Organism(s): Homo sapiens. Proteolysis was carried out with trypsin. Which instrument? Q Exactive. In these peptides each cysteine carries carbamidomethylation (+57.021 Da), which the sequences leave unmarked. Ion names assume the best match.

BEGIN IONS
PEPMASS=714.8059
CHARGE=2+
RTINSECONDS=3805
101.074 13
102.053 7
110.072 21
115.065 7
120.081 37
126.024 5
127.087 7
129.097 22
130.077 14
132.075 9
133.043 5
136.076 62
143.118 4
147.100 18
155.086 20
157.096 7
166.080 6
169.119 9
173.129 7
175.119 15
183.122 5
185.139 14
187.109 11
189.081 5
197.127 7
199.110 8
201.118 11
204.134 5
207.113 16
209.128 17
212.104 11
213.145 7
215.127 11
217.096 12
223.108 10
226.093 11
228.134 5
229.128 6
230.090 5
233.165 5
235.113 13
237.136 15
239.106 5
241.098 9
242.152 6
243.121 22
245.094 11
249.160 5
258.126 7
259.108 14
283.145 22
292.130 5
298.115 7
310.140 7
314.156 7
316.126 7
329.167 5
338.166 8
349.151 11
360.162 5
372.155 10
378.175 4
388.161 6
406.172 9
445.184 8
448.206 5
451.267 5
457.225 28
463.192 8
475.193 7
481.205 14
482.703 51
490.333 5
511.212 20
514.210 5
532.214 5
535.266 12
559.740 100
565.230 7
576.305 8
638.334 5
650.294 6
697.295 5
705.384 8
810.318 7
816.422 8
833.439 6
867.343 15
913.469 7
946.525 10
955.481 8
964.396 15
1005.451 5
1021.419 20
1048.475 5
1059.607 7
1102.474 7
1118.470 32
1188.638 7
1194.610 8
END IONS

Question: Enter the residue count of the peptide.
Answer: It has 12 residues.

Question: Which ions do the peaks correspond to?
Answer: y1 +R 175.12; y4 +SLC 535.27; y5 +D 650.29; y6 +C 810.32; y7 +G 867.34; y8 +P 964.40; y8^2 482.70; y9 +G 1021.42; y9^2 511.21; y10 +P 1118.47; y10^2 559.74; a2 283.15; int. GPG 212.10; imm. F 120.08; imm. C(cam) 133.04; imm. Y 136.08

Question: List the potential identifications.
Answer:
#1 FYPGPGCDSLCR	99%

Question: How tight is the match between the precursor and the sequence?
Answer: That is an error of +0.7 ppm, since the calculated m/z is 714.8054.

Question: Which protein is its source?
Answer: IgGFc-binding protein (FCGBP, Q9Y6R7), residues 2405 to 2416.